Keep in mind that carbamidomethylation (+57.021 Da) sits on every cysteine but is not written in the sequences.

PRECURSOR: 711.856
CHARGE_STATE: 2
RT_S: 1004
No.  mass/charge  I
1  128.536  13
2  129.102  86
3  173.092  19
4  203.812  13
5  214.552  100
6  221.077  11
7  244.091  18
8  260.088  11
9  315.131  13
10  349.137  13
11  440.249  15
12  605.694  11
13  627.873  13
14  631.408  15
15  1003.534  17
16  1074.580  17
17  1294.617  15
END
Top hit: KSLQSKETTAAGDS
Probability correct: 90%
Close rivals: none
Modifications: none | Molecular formula: C57H99N17O25 | Calculated mass: 1421.6998 Da | Matched intensity: 33% | Bonds covered: 4 of 13 | Source protein: Pro-interleukin-16 (IL16, Q14005) | Position in protein: 1319-1332 | Taxon: Homo sapiens | Measured neutral mass: 1421.697 Da
Fragment assignments: y2 = 221.077, y4 = 349.137, y13 = 1294.617, b9 = 1003.534, b10 = 1074.580, y3-18 = 260.088, b4-17 = 440.249, AGD internal = 244.091, AAGD internal = 315.131

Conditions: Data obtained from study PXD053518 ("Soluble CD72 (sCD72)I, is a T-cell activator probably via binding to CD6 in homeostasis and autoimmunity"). Sample source (organism): Homo sapiens. Conditions of this sample: material: activated CD4+ T cells; clinical group: healthy; extract: anti-V5 immunoprecipitation, in-gel tryptic digest. The digestion used trypsin. MS2 spectra: HCD, acquired on Q Exactive HF.